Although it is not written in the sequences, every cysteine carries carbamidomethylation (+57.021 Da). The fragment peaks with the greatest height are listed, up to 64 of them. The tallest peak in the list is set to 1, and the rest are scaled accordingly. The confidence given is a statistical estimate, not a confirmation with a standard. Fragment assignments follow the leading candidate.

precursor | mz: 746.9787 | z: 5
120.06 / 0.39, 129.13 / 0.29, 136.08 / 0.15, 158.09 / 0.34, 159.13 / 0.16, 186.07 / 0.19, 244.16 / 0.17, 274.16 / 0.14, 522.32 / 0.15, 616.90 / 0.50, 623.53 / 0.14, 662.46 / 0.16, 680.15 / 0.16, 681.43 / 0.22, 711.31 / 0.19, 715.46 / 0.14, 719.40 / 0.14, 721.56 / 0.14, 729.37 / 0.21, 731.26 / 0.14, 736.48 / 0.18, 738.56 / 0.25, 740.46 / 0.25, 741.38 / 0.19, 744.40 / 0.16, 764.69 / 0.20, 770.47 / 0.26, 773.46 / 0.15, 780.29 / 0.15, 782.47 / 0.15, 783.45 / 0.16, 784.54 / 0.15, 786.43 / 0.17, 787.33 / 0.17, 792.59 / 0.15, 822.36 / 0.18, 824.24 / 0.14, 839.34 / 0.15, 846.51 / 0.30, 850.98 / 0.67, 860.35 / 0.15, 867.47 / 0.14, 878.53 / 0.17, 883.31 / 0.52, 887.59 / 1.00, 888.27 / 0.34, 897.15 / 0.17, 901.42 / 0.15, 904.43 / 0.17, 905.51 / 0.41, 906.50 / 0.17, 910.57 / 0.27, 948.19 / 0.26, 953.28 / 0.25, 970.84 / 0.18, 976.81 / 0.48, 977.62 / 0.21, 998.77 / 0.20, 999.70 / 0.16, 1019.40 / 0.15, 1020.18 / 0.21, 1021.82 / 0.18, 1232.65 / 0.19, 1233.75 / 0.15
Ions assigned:
- 120.06: immonium F
- 158.09: a2
- 186.07: b2
- 522.32: y4
- 616.90: y10++
- 623.53: y5
- 770.47: y6
- 782.47: y13++
- 786.43: b7-H2O or y20+++
- 883.31: y7
- 953.28: y16++
- 976.81: y25+++
- 998.77: y8
- 1021.82: y17++
- 1232.65: y10
- 1233.75: y10 iso1
First choice: NAFDDLKSLEELNLSHNNLMSLPHDLFTPLHR
Chance of being right: 0.99
Mods: none
Theoretical neutral mass: 3729.8573 Da
Species: Homo sapiens
Neutral mass: 3729.857 Da
Residues the ladder does not order: N1-A2, F3-K7, S8-S15, N17-L19, M20-L22, P23-H24, P29-R32

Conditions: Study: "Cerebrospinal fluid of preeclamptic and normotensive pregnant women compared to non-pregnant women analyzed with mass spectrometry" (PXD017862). Organism(s): Homo sapiens. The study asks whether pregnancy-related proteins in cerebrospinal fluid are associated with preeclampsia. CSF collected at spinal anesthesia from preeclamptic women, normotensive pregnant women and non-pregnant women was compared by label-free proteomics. Conditions of this sample: material: cerebrospinal fluid; clinical group: preeclampsia. The protein sample was treated with trypsin for digestion. What were the spectra measured on? Orbitrap Fusion Lumos. Fragments were measured at unit resolution, so match them within 0.5 m/z.